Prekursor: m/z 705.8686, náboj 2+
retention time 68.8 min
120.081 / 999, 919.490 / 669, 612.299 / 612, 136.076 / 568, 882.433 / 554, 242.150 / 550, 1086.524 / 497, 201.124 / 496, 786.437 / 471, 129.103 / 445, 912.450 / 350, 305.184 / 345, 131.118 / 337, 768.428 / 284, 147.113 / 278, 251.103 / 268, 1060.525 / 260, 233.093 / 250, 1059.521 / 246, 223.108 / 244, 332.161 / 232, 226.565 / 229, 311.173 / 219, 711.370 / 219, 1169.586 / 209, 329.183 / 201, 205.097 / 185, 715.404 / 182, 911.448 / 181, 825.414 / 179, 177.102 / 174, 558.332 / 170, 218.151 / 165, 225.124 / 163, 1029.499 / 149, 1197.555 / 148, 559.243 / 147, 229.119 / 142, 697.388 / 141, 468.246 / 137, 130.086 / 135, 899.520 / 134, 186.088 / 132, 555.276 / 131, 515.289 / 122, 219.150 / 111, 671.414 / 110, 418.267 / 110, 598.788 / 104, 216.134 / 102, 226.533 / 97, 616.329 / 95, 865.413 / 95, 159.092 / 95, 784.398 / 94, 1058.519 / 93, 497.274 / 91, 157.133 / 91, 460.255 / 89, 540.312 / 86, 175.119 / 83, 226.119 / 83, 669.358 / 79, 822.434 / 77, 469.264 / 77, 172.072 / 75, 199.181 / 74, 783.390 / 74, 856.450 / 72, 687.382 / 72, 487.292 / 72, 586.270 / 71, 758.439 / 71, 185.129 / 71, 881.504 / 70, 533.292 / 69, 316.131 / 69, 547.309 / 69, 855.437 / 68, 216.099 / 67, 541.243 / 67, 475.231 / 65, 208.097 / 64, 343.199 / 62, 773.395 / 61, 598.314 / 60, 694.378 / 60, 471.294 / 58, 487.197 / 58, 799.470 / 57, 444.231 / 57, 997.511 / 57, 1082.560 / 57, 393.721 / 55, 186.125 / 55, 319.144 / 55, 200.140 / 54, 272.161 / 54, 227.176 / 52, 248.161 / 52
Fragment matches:
- Imm-F, 120.081
- y1-H2O, 129.103
- y1-NH3, 130.086
- Imm-Y, 136.076
- y1, 147.113
- b2-NH3, 225.124
- internal PGA, 226.119
- b2, 242.150
- y2, 248.161
- b3-H2O, 311.173
- b3, 329.183
- y5, 547.309
- y6, 694.378
- y8, 822.434
- y9, 919.490
- y10, 1082.560
- y11, 1169.586
Putative peptide: LQSYPGAFADLTK
Assignment confidence: high
Modifications: none; Chemical formula: C65H99N15O20; Calculated monoisotopic mass: 1409.7191 Da; Precursor error: +2.5 ppm; Matched intensity: 28%; Bond coverage: 8 of 12; Taxon: Fervidobacterium pennivorans; Residues whose order the peaks leave open: L1-Q2, G6-A7, A9-L11

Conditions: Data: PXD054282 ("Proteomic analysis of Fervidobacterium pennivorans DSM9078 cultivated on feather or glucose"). Sample from Fervidobacterium pennivorans DSM 9078. The sample: strain: DSM 9078; genome: CP003260. The digestion used trypsin. Instrument: Orbitrap Exploris 480.